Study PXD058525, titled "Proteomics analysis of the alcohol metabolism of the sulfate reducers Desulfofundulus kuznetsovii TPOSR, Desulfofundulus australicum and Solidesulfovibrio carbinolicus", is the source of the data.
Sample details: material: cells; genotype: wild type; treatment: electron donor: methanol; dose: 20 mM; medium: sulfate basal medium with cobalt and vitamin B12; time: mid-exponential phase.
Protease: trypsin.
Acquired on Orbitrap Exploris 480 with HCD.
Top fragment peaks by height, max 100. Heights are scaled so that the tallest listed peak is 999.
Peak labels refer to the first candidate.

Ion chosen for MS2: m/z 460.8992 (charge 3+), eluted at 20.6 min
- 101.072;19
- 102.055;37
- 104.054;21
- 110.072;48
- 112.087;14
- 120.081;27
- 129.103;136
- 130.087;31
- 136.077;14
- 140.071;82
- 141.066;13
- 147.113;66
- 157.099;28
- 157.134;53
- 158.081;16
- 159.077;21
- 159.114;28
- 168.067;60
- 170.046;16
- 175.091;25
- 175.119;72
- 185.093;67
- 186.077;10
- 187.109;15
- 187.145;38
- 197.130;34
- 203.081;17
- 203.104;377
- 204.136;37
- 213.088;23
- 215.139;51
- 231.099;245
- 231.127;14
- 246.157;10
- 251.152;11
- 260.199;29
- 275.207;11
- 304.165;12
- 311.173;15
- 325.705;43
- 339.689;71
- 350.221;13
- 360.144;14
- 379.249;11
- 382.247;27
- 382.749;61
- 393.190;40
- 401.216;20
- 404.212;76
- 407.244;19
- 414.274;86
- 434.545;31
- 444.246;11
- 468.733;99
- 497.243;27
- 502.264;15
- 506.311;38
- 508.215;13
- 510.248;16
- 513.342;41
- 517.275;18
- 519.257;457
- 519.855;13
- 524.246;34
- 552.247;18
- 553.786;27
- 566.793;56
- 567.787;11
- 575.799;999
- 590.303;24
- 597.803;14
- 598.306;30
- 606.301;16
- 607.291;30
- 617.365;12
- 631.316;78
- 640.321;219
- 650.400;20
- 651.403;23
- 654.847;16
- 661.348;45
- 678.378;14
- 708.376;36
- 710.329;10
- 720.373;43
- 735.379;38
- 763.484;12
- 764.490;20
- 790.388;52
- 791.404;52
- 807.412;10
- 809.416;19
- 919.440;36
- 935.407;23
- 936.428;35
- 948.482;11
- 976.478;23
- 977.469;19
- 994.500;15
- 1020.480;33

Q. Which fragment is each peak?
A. y1 175.119, y2 304.165, y5 678.378, y5^2 339.689, y6 807.412, y6^2 404.212, y7^2 468.733, y8^2 519.257, y9^2 575.799, y10^2 640.321, b2 231.099, y4-NH3 590.303, y5-NH3 661.348, y6-NH3 790.388, y7-NH3 919.440, y8-NH3 1020.480, y8-H2O^2 510.248, y9-H2O^2 566.793, y10-H2O^2 631.316, b2-H2O 213.088, a2 203.104, internal LT-CO 187.145, internal LT-H2O 197.130, internal LT 215.139, internal TEE 360.144, Imm-E 102.055, Imm-R-NH3 112.087, Imm-F 120.081

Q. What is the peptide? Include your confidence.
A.
1. TELTEEAFRER	0.99

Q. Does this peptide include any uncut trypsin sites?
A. 1, after R9.

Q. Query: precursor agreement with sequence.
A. By calculation the m/z is 460.8966, which means an error of +5.5 ppm.

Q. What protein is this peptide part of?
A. Glucose-6-phosphate 1-dehydrogenase (zwf, A0A4P6HU13, Solidesulfovibrio carbinolicus), residues 76 to 86.

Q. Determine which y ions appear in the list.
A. y1, y2, y5, y6, y7, y8, y9 and y10.